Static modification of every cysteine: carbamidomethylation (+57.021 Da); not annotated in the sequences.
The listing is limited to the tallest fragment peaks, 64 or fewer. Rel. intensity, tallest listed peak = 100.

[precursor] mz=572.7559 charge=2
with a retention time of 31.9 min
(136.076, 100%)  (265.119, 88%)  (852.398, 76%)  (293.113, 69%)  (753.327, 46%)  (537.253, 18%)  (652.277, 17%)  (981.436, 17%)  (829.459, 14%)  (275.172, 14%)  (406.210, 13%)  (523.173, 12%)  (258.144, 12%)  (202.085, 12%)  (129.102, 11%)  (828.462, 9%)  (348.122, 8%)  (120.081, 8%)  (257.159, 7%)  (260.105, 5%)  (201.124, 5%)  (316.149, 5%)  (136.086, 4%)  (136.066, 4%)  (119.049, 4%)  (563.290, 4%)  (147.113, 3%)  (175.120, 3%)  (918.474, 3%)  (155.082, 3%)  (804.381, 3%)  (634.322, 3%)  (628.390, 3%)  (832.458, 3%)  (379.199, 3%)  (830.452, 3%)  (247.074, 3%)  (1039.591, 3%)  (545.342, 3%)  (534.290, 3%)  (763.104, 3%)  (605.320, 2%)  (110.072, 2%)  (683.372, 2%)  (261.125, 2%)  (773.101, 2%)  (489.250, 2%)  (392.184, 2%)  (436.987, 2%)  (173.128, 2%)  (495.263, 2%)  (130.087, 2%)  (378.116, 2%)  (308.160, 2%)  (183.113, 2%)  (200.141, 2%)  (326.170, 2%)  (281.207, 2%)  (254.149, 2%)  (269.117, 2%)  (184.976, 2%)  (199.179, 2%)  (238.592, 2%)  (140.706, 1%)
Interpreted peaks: y1-H2O at 129.102, y1-NH3 at 130.087, imm Y at 136.076, y1 at 147.113, VT-CO internal at 173.128, VT-H2O internal at 183.113, VT internal at 201.124, DM internal at 247.074, y2-H2O at 257.159, y2-NH3 at 258.144, MQ internal at 260.105, a2 at 265.119, y2 at 275.172, b2 at 293.113, VTD internal at 316.149, TDM internal at 348.122, DMM internal at 378.116, b3 at 392.184, y3 at 406.210, y4 at 537.253, y5 at 652.277, y6 at 753.327, y7 at 852.398, y8 at 981.436
Interpretation: YEVTDMMQK [firm]
Precursor error: +2.8 ppm; Intensity explained: 79%; Bond coverage: 8 of 8; Precursor neutral mass: 1143.497 Da

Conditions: Origin (species): Homo sapiens. Precursor fragmentation: HCD.